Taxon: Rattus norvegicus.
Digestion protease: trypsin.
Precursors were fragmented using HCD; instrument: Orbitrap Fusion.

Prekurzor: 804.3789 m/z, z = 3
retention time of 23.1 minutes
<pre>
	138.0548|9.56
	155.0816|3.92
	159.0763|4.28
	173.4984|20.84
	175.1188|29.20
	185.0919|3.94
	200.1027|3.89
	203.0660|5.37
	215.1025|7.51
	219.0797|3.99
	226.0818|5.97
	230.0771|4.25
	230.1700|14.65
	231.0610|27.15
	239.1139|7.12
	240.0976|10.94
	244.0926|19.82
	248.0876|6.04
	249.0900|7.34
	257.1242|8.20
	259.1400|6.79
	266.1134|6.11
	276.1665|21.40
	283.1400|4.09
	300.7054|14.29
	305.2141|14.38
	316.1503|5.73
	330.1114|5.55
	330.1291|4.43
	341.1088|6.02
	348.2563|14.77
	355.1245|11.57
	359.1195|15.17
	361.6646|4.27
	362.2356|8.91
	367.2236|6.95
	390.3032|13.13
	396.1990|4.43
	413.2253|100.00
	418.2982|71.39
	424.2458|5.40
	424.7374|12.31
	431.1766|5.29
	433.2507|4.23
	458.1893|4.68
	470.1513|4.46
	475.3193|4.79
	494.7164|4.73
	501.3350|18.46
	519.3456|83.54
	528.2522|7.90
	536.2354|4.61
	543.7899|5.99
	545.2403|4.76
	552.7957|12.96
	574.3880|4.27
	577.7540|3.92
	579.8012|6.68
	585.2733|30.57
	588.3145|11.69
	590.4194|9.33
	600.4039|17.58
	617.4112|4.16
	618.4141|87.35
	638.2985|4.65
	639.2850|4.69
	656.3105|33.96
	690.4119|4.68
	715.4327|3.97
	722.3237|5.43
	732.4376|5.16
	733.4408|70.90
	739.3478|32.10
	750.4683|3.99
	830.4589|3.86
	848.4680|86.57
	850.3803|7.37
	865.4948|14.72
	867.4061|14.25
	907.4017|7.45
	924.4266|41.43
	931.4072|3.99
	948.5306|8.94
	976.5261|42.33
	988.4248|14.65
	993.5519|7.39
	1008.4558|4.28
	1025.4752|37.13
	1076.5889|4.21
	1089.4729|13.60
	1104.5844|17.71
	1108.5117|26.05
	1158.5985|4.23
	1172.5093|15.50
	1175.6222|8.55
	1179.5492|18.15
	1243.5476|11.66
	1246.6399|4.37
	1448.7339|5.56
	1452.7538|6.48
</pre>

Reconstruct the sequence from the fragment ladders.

The neutral mass is 2410.115 Da for the 3+ precursor at m/z 804.3789.

From the C-terminus, the y series, with water plus one proton (19.018) as its origin:
y1 175.1188: +156.1010 = R
y2 276.1665: +101.0477 = T
y3 413.2253: +137.0588 = H
y4 528.2522: +115.0269 = D
y5 585.2733: +57.0211 = G
y6 656.3105: +71.0372 = A
y8 931.4072: +275.0967 = a gap that could be M(+15.99) + Q
y9 988.4248: +57.0176 = G
y10 1089.4729: +101.0481 = T
The whole peptide (MH+) lies 1321.65 above the last y ion, matching a gap (residues unknown)

From a start of one proton (1.007), the b ions read from the N-terminal end:
b1 418.2982: +417.2909 = L/I with the terminal +304.21
b2 519.3456: +101.0474 = T
b3 618.4141: +99.0685 = V
b4 733.4408: +115.0267 = D
b5 848.4680: +115.0272 = D
b6 976.5261: +128.0581 = Q
b7 1104.5844: +128.0583 = Q
b8 1175.6222: +71.0378 = A

Across the two ladders, b 1175.6222 to the complement of y 1089.4729: 147.03 = M(+15.99)

The steps fix (+304.21)-LTVDDQQAM(+15.99)TG[gap 275.0967]AGDHTR, where a mass stands for residues that they leave open. Read L as L or I.

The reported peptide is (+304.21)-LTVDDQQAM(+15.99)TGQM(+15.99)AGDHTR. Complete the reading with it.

275.0967 Da is QM(+15.99), whose residues add up to 275.094.
Its calculated mass is 2410.118 Da, and the precursor gives 2410.115.

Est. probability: 99%
Peaks accounted for:
internal TG: 159.08
y1: 175.12
internal QA: 200.10
internal DD-CO: 203.07
internal VD: 215.10
internal AM(+15.99): 219.08
internal DD: 231.06
internal HT: 239.11
internal DQ: 244.09
internal M(+15.99)T: 249.09
internal QQ: 257.12
y2-NH3: 259.14
y2: 276.17
cleaved tag: 305.21
internal TVD: 316.15
internal VDD: 330.13
internal DDQ: 359.12
a1: 390.30
y3-NH3: 396.20
y3: 413.23
b1: 418.30
internal TVDD: 431.18
internal VDDQ: 458.19
y9 2+: 494.72
b2-H2O: 501.34
b2: 519.35
y4: 528.25
y10-H2O 2+: 536.24
y10 2+: 545.24
y5: 585.27
a3: 590.42
b3-H2O: 600.40
b3: 618.41
y6-H2O: 638.30
y6-NH3: 639.29
y6: 656.31
b4-H2O: 715.43
b4: 733.44
y7-CH4SO: 739.35
b5-H2O: 830.46
b5: 848.47
y8-CH4SO: 867.41
y9-CH4SO: 924.43
y8: 931.41
a6: 948.53
b6: 976.53
y9: 988.42
y10-CH4SO: 1025.48
a7: 1076.59
y10: 1089.47
b7: 1104.58
b8-NH3: 1158.60
y11-CH4SO: 1172.51
b8: 1175.62
y12-CH4SO: 1243.55